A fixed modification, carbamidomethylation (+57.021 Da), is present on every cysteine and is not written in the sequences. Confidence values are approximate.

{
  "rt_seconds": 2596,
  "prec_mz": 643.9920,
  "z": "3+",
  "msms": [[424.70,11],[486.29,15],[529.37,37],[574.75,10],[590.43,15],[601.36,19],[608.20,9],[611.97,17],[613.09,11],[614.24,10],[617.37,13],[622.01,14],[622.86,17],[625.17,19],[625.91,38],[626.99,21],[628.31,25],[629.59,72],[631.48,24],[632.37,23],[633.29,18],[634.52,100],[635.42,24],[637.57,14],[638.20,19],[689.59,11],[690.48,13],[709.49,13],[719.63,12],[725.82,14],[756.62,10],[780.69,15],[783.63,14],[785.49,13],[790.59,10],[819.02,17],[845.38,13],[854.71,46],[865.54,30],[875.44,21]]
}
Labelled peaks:
424.70  y8 2+
719.63  y13 2+
783.63  y14 2+
875.44  y16 2+
590.43  b10 2+
819.02  y15 2+ or b15-H2O 2+
638.20  prec-H2O 3+
Candidate peptides: {"(carb)-HLAQLM(ox)ESIPHSPGPTR": 0.20, "(carb)-HLAQIM(ox)ESIPHSPGPTR": 0.20}
The sequence fits with Ile and with Leu.
Measured neutral mass: 1928.954 Da

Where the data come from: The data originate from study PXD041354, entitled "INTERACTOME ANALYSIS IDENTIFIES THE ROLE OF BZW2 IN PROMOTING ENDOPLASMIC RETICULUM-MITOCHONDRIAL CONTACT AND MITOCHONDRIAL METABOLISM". The sample is from Homo sapiens. Conditions of this sample: strain: HEK293; material: cells; genotype: stable BZW2 expression; extract: anti-FLAG immunoprecipitation. Enzyme: trypsin. MS2 spectra: CID, acquired on Orbitrap Fusion. Fragment masses are of low resolution, good to about 0.5 m/z.